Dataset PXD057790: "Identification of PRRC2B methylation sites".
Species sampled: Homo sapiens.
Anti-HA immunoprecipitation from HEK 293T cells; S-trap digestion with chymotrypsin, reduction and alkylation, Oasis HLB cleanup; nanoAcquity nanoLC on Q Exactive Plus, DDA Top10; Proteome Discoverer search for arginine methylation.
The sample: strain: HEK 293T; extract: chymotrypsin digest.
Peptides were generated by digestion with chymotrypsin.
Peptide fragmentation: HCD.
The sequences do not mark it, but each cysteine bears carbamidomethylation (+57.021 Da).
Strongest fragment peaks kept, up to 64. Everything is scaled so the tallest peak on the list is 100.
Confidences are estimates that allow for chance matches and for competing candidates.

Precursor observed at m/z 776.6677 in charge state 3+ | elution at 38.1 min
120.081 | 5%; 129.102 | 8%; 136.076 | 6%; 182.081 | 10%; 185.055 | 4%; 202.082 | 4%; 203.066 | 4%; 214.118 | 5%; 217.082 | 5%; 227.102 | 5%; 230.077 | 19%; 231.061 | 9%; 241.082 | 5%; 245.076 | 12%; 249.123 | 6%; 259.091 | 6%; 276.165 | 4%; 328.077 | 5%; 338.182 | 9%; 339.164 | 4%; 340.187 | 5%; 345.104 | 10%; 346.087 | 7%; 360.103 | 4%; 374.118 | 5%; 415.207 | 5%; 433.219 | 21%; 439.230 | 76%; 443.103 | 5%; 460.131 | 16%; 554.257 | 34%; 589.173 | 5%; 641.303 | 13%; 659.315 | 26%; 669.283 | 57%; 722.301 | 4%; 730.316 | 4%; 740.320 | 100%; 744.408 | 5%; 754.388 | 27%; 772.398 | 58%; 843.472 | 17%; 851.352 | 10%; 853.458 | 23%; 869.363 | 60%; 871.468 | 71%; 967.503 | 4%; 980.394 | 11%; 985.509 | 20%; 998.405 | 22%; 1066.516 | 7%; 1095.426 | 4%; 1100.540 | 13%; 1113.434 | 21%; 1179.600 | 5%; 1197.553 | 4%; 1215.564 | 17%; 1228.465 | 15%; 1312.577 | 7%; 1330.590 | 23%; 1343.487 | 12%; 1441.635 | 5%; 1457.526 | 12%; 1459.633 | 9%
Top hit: EFRPELVNDDDEEADDTRY - 99%
PTMs: none; Chemical formula: C97H142N26O41; Theoretical neutral mass: 2326.9826 Da; Mass error: -0.6 ppm; Share of listed intensity explained: 95%; Measured neutral mass: 2326.981 Da; Order not fixed by the main ion series: E1-R3, P4-E5
Annotated peaks: 740.320 is y6, 439.230 is y3, 871.468 is b7, 869.363 is y7, 772.398 is b6, 669.283 is y5, 554.257 is y4, 754.388 is b6-H2O, 659.315 is b5, 853.458 is b7-H2O, 1330.590 is b11, 998.405 is y8, 1113.434 is y9, 433.219 is b3, 985.509 is b8, 230.077 is internal ND, 843.472 is a7, 1215.564 is b10, 460.131 is internal NDDD, 1228.465 is y10, 641.303 is b5-H2O, 1100.540 is b9, 245.076 is internal DE, 1343.487 is y11, 1457.526 is y12, 980.394 is y8-H2O, 851.352 is y7-H2O, 182.081 is y1, 345.104 is internal NDD, 231.061 is internal DD, 1459.633 is b12, 338.182 is y2, 1312.577 is b11-H2O, 346.087 is internal DDD, 249.123 is a2, 259.091 is internal EE, 136.076 is immonium Y, 227.102 is internal PE, 120.081 is immonium F, 241.082 is internal EE-H2O, 340.187 is internal PEL, 744.408 is a6, 214.118 is internal VN, 415.207 is b3-H2O, 374.118 is internal DEE, 217.082 is internal DT, 1441.635 is b12-H2O, 967.503 is b8-H2O, 1197.553 is b10-H2O, 1095.426 is y9-H2O, 730.316 is b12++, 203.066 is internal DD-CO, 202.082 is internal ND-CO, 360.103 is internal DDE